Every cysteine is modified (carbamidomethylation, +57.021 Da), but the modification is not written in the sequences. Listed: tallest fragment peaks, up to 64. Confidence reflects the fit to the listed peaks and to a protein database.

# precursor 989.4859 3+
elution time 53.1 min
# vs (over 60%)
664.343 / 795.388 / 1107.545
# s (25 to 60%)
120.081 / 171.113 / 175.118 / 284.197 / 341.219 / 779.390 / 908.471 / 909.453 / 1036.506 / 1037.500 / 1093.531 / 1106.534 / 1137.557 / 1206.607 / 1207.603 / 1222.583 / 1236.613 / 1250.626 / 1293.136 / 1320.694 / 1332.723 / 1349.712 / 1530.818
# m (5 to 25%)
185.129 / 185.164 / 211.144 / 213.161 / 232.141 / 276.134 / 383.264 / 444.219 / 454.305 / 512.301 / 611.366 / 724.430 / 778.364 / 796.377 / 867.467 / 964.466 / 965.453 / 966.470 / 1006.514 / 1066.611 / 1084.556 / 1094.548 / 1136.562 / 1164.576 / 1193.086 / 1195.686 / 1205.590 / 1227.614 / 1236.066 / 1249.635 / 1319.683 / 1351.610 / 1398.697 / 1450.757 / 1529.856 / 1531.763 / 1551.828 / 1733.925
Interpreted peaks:
120.081,imm F
175.118,y1
185.164,a2
213.161,b2
284.197,LLG internal
341.219,b3
454.305,b4
664.343,y5
778.364,y6-NH3
795.388,y6
908.471,y7
1036.506,y8
1093.531,y9
1222.583,y10
1227.614,b11
1351.610,y11
Match: IVQLLGQCDAEIFQEEGQIMPTYQR
Certainty: very high
PTMs: only the fixed ones | Chemical formula: C129H204N34O42S2 | Explained intensity: 32% | Bonds covered: 12 of 24 | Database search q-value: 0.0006 | Species: Mus musculus | Precursor neutral mass: 2965.436 Da

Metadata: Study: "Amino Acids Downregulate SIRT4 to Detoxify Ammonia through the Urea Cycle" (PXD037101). Organism of origin: Mus musculus. Sample conditions: material: liver; extract: carbamyl-lysine peptide immunoenrichment. The proteins had been digested by trypsin. Precursors were fragmented using HCD; instrument: Orbitrap Fusion Lumos.